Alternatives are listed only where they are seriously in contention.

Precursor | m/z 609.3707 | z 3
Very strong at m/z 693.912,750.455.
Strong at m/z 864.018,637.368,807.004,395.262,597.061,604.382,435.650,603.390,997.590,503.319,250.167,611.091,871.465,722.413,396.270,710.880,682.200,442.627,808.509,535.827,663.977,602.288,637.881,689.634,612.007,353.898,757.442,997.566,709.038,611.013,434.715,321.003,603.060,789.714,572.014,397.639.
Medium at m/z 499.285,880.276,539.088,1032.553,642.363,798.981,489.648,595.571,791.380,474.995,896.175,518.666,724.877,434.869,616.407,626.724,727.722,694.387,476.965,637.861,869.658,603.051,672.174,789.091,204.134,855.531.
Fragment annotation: y2 +GK 204.134 | y5 +KFY 642.363 | y8 +LNK 997.590 | y10^2 +YL 637.368 | y11^2 +I 693.912 | y12^2 +L 750.455 | y13^2 +L 807.004 | y14^2 +N 864.018
ID: VNLLIYLLNKKFYGK, 99%
Calculated monoisotopic mass: 1825.0866 Da | Intensity explained: 25% | Cleavages seen: 8 of 14 | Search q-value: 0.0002 | Order taken from the database: Y6-L7, L8-K10, K11-Y13, G14-K15

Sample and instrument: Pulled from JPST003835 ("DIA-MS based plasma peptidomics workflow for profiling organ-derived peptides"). organism=Mus musculus. Conditions of this sample: material: liver; extract: endogenous peptide extract. A protease was not used on the sample before the peptides were measured. Mass spectrometer: timsTOF HT.